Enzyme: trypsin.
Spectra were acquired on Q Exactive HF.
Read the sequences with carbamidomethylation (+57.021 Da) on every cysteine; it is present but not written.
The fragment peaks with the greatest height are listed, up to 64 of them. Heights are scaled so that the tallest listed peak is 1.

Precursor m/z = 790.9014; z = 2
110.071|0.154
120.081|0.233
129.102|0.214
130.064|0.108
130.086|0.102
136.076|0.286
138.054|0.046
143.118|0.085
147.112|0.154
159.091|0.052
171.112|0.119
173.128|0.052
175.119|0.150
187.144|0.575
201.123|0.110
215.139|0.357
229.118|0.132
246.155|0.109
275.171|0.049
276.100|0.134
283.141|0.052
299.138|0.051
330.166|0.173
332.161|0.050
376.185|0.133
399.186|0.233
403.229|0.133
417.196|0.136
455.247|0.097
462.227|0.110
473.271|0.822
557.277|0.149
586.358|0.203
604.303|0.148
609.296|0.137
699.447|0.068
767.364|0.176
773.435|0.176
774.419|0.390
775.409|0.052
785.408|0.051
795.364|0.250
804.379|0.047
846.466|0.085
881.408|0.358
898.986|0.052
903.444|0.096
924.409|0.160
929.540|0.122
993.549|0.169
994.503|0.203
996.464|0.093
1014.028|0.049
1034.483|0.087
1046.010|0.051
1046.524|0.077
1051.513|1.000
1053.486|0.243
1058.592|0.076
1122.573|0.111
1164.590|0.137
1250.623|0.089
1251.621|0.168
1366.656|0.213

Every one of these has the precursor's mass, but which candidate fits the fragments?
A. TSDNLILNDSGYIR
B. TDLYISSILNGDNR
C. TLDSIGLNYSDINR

Final answer: C, TLDSIGLNYSDINR.

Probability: 0.99
What each peak is: 136.08 is immonium Y | 143.12 is internal IG-CO | 171.11 is internal IG | 173.13 is internal SI-CO | 175.12 is y1 | 187.14 is a2 | 201.12 is internal SI | 215.14 is b2 | 229.12 is internal LD | 330.17 is b3 | 399.19 is b4-H2O | 417.20 is b4 | 604.30 is y5 | 767.36 is y6 | 881.41 is y7 | 1034.48 is y9-NH3 | 1051.51 is y9 | 1164.59 is y10 | 1251.62 is y11 | 1366.66 is y12